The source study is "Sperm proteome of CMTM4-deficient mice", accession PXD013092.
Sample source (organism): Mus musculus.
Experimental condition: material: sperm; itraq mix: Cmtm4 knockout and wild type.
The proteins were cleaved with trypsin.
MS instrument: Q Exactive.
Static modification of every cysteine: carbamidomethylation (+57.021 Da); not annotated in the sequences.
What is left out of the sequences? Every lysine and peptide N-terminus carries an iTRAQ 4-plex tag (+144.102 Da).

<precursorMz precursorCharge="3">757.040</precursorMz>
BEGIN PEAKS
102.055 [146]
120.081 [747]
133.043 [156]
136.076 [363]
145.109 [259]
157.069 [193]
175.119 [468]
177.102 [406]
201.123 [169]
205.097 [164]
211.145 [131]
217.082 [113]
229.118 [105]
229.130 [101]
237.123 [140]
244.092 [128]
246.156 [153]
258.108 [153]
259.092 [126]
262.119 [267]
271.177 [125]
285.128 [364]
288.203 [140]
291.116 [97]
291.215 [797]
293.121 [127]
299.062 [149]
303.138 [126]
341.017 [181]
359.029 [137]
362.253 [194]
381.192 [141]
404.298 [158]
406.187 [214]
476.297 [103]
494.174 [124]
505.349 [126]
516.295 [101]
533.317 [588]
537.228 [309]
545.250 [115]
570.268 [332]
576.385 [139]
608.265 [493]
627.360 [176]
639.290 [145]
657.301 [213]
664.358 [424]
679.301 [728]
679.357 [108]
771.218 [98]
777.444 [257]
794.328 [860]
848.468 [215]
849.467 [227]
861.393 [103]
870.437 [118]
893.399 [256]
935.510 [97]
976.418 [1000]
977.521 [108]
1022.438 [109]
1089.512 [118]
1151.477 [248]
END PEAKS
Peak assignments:
y1: 291.215
y2: 362.253
y3: 476.297
y4: 533.317
y5: 664.358
y6: 777.444
y8: 935.510
b3: 570.268
b4: 657.301
b6: 861.393
b7: 976.418
b8: 1089.512
y4-NH3: 516.295
b4-H2O: 639.290
imm F: 120.081
imm Y: 136.076
tag ion: 145.109
Best hit: YFDSFGDLSSASAIMGNAK
Probability correct: 0.99
Formula: C95[13C]6H153N23[15N]2O32S
Intensity explained: 38%
Bonds covered: 12 of 18
Neutral mass: 2268.098 Da